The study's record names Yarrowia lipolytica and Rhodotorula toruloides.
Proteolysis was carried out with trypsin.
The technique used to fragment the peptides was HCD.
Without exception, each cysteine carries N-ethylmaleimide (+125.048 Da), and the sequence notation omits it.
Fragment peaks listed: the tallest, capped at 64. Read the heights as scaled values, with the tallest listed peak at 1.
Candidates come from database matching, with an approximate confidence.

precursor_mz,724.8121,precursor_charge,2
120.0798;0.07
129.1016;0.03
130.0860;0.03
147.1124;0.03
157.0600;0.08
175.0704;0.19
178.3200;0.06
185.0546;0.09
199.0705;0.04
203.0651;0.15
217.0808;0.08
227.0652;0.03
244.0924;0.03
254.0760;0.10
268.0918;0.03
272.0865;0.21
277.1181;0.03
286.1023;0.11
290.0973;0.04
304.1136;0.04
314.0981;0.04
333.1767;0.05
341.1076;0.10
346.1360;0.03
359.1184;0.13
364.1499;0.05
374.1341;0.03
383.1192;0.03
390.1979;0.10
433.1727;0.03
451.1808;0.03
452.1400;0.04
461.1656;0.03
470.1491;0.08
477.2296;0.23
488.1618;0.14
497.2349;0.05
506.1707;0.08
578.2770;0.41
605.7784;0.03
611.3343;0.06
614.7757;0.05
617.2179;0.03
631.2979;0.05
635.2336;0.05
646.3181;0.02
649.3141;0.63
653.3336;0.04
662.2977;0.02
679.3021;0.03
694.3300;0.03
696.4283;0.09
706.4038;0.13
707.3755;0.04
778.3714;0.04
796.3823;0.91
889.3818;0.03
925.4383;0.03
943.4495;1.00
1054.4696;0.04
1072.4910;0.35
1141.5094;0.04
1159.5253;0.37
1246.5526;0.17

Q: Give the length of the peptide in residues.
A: The peptide has 14 residues.

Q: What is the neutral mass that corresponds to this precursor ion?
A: 1447.610 Da. Working: subtract the proton mass 1.00728 from the m/z, then multiply by 2.

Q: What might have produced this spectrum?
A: DSSSEFFATSGGEK
P(correct): 99%
Other possibilities: nothing close

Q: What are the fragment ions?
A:
| m/z | ion |
|---|---|
| 943.4495 | y9 |
| 796.3823 | y8 |
| 649.3141 | y7 |
| 578.2770 | y6 |
| 1159.5253 | y11 |
| 1072.4910 | y10 |
| 477.2296 | y5 |
| 272.0865 | b3-H2O |
| 175.0704 | a2 |
| 1246.5526 | y12 |
| 203.0651 | b2 |
| 488.1618 | b5-H2O |
| 359.1184 | b4-H2O |
| 286.1023 | internal-SSE-H2O |
| 390.1979 | y4 |
| 185.0546 | b2-H2O |
| 506.1707 | b5 |
| 217.0808 | internal-SE |
| 120.0798 | F immonium |
| 635.2336 | b6-H2O |
| 333.1767 | y3 |
| 364.1499 | internal-SEF |
| 614.7757 | y12-H2O 2+ |
| 631.2979 | y7-H2O |
| 304.1136 | internal-SSE |
| 1141.5094 | y11-H2O |
| 199.0705 | internal-SE-H2O |
| 290.0973 | b3 |
| 778.3714 | y8-H2O |
| 147.1124 | y1 |
| 244.0924 | internal-GGE |
| 925.4383 | y9-H2O |
| 346.1360 | internal-SEF-H2O |
| 129.1016 | y1-H2O |
| 277.1181 | internal-EF |
| 451.1808 | internal-SSEF |
| 130.0860 | y1-NH3 |

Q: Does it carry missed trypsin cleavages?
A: None.

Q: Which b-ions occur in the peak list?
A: b2, b3 and b5.

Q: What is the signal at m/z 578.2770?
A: m/z 578.2770 corresponds to y6, i.e. the last 6 residues (TSGGEK), charge 1+.